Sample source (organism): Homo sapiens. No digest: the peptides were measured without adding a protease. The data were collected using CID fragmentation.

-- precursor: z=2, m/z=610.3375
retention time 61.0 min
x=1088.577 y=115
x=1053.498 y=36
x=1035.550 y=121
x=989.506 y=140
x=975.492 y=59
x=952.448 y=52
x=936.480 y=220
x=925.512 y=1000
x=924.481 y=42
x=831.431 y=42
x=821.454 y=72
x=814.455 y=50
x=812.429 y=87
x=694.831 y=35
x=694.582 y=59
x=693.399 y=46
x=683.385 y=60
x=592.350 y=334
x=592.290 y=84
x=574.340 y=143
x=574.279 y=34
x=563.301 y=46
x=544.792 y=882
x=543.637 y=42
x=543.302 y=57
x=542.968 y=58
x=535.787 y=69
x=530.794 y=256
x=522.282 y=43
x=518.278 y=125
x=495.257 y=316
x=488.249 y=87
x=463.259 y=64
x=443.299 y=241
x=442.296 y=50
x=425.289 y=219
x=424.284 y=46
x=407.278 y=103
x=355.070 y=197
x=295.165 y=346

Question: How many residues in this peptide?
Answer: The peptide has 10 residues.

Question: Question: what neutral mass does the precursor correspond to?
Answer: First m/z − 1.00728, then × 2: 1218.660 Da.

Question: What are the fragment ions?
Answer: 295.165 y2 | 463.259 b8 2+ | 518.278 y8 2+ | 535.787 b9-H2O 2+ | 544.792 b9 2+ | 683.385 b6 | 693.399 y5 | 812.429 b7 | 821.454 y6 | 925.512 b8 | 936.480 y7 | 1035.550 y8 | 1088.577 b9

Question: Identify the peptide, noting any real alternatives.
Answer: ALVDQRELYL
Est. probability: 0.99

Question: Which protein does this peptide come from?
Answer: Trafficking protein particle complex subunit 2-like protein (TRAPPC2L, Q9UL33), residues 49 to 58.

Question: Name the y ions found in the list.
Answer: y2, y5, y6, y7 and y8.

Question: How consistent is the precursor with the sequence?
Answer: The calculated m/z comes out at 610.3377, for an error of -0.3 ppm.

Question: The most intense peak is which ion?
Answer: mz=925.512; ion=b8; description=the first 8 residues (ALVDQREL), charge 1+